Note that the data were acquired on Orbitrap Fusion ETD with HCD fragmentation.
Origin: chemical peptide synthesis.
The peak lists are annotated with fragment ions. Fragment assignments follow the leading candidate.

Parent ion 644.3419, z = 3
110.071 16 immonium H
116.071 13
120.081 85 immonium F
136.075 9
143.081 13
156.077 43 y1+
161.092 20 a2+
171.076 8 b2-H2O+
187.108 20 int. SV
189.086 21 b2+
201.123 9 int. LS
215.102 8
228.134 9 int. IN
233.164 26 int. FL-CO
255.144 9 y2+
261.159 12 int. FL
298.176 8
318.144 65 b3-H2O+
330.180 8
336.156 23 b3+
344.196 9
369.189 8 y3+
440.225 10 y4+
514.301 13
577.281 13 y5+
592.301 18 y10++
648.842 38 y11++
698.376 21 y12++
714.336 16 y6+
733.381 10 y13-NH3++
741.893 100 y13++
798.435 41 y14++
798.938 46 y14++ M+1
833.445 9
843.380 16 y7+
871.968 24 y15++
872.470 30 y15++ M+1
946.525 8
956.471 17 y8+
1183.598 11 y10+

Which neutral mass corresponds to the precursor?
M = (m/z − 1.00728) × 3 = 1930.004 Da.

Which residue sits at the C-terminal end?
H (histidine).

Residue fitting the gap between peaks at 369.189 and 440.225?
The gap comes to 71.036. The residue that fits is alanine (A), residue mass 71.037.

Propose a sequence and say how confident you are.
STFLSVINLLEHHANVH (near certain, 99%)

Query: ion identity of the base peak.
Peak at m/z 741.893, assigned y13++: the last 13 residues (SVINLLEHHANVH), charge 2+.

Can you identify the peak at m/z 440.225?
mz=440.225; ion=y4+; description=the last 4 residues (ANVH), charge 1+

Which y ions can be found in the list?
y1, y2, y3, y4, y5, y6, y7, y8, y10, y11, y12, y13, y14 and y15.